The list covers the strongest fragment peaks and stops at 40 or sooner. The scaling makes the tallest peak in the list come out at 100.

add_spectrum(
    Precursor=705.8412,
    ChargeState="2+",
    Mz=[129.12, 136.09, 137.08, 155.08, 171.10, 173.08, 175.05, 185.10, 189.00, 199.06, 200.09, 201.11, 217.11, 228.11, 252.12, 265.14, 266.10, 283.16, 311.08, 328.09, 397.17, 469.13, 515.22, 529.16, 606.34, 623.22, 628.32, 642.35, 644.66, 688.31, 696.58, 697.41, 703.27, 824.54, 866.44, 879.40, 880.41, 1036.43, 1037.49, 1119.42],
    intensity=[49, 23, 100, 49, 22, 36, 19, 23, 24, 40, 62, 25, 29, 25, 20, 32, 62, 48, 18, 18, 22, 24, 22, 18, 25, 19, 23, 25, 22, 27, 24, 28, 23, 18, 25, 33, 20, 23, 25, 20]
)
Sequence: ESESVDK(+8.01)VMDQK(+8.01) - confident
PTMs: a heavy SILAC label on K7 and a heavy SILAC label on K12; Molecular formula: C44[13C]12H95N11[15N]4O24S; Calculated monoisotopic mass: 1409.6679 Da; Share of listed intensity explained: 42%; Bonds covered: 6 of 11; Order not fixed by the main ion series: E1-S2, E3-V5, D6-K7, M9-D10
Marked peaks:
137.08 → y1-H2O
155.08 → y1
189.00 → a2
199.06 → b2-H2O
217.11 → b2
265.14 → y2-H2O
266.10 → y2-NH3
283.16 → y2
328.09 → b3-H2O
529.16 → y4
628.32 → y5
879.40 → y7
880.41 → y7 iso1

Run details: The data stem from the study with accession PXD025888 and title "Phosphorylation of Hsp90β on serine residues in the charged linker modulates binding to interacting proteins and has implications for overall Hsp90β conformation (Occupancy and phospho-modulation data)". Sample from Homo sapiens. Mass spectrometer: Orbitrap Fusion. Fragments were measured at unit resolution, so match them within 0.5 m/z.